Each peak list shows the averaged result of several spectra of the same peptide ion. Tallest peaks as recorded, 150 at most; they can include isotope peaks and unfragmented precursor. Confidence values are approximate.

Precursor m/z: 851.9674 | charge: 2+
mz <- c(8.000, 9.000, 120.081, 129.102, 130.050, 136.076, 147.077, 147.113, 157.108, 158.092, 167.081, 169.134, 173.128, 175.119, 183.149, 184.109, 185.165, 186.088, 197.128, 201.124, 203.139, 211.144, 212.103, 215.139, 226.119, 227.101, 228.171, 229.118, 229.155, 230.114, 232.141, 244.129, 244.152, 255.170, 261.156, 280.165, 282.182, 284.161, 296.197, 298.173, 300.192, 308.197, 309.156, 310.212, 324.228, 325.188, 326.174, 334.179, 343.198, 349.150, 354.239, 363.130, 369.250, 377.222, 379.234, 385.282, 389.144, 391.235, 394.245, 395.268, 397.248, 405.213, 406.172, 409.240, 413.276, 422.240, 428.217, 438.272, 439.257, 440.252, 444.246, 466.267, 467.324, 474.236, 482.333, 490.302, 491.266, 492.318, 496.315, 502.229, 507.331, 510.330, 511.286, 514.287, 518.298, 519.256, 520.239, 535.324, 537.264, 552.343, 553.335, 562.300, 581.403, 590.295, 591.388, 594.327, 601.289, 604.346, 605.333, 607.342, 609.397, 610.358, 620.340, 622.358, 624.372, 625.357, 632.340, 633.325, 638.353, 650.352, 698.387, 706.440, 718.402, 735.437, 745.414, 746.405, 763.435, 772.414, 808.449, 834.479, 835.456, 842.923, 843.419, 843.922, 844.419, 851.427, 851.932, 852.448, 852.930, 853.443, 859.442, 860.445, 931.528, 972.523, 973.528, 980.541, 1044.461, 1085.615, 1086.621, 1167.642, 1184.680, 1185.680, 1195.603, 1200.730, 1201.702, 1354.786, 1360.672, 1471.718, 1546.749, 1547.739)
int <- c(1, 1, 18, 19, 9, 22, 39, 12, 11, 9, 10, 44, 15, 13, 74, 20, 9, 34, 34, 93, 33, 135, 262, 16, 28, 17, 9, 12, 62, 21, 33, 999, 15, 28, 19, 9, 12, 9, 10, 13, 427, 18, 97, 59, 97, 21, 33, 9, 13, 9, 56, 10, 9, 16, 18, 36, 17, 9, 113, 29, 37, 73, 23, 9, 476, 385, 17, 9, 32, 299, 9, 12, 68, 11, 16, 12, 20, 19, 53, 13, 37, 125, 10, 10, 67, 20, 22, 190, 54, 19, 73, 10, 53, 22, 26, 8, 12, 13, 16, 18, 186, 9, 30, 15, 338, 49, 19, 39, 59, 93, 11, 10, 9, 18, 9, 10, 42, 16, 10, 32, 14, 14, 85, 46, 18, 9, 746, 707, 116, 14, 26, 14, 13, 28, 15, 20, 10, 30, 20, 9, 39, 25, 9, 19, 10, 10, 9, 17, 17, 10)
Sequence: ANYGIVILSHNFLNK 0.99
PTMs: none
Elemental formula: C79H123N21O21
Calculated mass: 1701.9202 Da
Explained intensity: 17%
Ions assigned: 120.08 = imm F, 129.10 = y1-H2O+, 136.08 = imm Y, 147.11 = y1+, 158.09 = a2+, 186.09 = b2+, 244.13 = y2-NH3+, 261.16 = y2+, 349.15 = b3+, 389.14 = b4-NH3+, 406.17 = b4+, 491.27 = a5+, 502.23 = b5-NH3+, 519.26 = b5+, 601.29 = b6-NH3+, 772.41 = y6+, 859.44 = y7+, 860.45 = y7+ 13C, 931.53 = b9+, 972.52 = y8+, 973.53 = y8+ 13C, 1085.62 = y9+, 1086.62 = y9+ 13C, 1167.64 = y10-NH3+, 1184.68 = y10+, 1185.68 = y10+ 13C, 1354.79 = y12+

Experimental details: Taxonomy: Escherichia coli. Acquired with HCD fragmentation.